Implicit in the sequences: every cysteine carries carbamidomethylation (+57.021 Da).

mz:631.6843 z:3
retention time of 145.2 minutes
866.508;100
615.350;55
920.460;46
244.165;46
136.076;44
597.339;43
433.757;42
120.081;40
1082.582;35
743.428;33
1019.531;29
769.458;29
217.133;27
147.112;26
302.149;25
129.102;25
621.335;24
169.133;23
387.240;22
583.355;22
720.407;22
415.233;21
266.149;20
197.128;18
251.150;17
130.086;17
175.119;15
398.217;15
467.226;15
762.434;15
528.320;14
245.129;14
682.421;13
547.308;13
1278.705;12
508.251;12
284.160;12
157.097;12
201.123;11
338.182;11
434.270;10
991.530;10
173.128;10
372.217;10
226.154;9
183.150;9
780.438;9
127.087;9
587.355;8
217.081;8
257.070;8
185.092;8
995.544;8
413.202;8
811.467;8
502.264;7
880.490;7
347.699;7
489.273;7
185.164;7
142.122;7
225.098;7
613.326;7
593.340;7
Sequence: PFGILSPVSEPSVSHLVK 99%
Modified residues: none
Elemental formula: C88H141N21O25
Calculated monoisotopic mass: 1892.0407 Da
Precursor error: -5.1 ppm
Share of listed intensity explained: 67%
Bonds covered: 12 of 17
From protein: Centrosomal protein of 192 kDa (CEP192, Q8TEP8)
Protein's organism: Homo sapiens
Neutral mass: 1892.031 Da
Order not fixed by the main ion series: P1-F2, P7-V8, S14-V17
Ions assigned: 147.112 is y(1) +K; 583.355 is y(5); 682.421 is y(6) +V; 769.458 is y(7) +S; 866.508 is y(8) +P; 433.757 is y(8)^2+; 995.544 is y(9) +E; 1082.582 is y(10) +S; 1278.705 is y(12) +PV; 245.129 is b(2) +PF; 302.149 is b(3) +G; 415.233 is b(4) +I; 528.320 is b(5) +L; 615.350 is b(6) +S; 811.467 is b(8) +PV; 129.102 is y(1)-18; 130.086 is y(1)-17; 489.273 is y(9)-18^2+; 597.339 is b(6)-18; 880.490 is b(9)-18; 217.133 is a(2); 387.240 is a(4); 587.355 is a(6); 157.097 is int(SP-28); 169.133 is int(PV-28); 173.128 is int(LS-28); 185.092 is int(SP); 197.128 is int(PV); 201.123 is int(LS); 217.081 is int(SE); 225.098 is int(SH); 251.150 is int(HL); 266.149 is int(SPV-18); 284.160 is int(SPV); 338.182 is int(SHL); 413.202 is int(PVSE); 508.251 is int(PSVSH); 621.335 is int(PSVSHL); 120.081 is imm. F

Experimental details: Species: Homo sapiens. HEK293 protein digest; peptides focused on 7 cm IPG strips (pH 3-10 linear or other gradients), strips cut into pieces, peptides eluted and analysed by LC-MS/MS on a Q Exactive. Recorded for this sample: run type: fraction series; strain: HEK293; material: cells; dose: 250 µg peptide; fraction: 06. Digestion of the proteins employed trypsin. The spectra were recorded with HCD fragmentation.